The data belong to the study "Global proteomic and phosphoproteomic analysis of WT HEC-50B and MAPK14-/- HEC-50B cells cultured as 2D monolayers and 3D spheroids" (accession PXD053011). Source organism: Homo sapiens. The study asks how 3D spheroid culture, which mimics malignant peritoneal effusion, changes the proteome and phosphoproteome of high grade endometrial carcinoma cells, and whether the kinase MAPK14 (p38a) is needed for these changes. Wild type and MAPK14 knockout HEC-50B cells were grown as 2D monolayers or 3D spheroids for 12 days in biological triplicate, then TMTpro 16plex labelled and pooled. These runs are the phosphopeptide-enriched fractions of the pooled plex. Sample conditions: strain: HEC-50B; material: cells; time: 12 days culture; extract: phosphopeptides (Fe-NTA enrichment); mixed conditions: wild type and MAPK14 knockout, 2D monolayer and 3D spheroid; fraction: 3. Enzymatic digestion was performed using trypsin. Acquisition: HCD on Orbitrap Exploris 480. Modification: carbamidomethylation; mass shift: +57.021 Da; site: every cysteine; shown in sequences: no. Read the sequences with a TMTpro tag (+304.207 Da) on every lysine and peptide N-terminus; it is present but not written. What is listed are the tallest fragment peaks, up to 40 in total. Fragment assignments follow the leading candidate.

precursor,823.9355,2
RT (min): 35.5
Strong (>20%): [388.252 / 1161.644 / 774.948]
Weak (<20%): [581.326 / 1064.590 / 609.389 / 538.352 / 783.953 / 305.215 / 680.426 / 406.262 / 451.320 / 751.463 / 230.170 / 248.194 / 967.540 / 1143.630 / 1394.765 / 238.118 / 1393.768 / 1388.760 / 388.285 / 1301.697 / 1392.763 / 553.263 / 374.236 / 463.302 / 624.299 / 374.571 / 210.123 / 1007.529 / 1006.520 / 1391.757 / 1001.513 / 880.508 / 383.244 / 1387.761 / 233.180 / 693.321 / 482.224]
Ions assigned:
| m/z | ion |
|---|---|
| 451.320 | y1 |
| 538.352 | y2 |
| 609.389 | y3 |
| 680.426 | y4 |
| 751.463 | y5 |
| 880.508 | y6 |
| 967.540 | y7 |
| 1064.590 | y8 |
| 1161.644 | y9 |
| 581.326 | y9++ |
| 1143.630 | y9-H2O |
| 774.948 | precursor-H3PO4++ |
| 482.224 | internal PPSEA |
| 553.263 | internal PPSEAA |
| 305.215 | intact tag |
Top candidate: T(+79.97)PPSEAAASK (0.99)
Share of listed intensity explained: 48%
Bond coverage: 9 of 9
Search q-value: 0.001
Organism: Homo sapiens
Peptide ends: one end was not made by the enzyme
Order taken from the database: none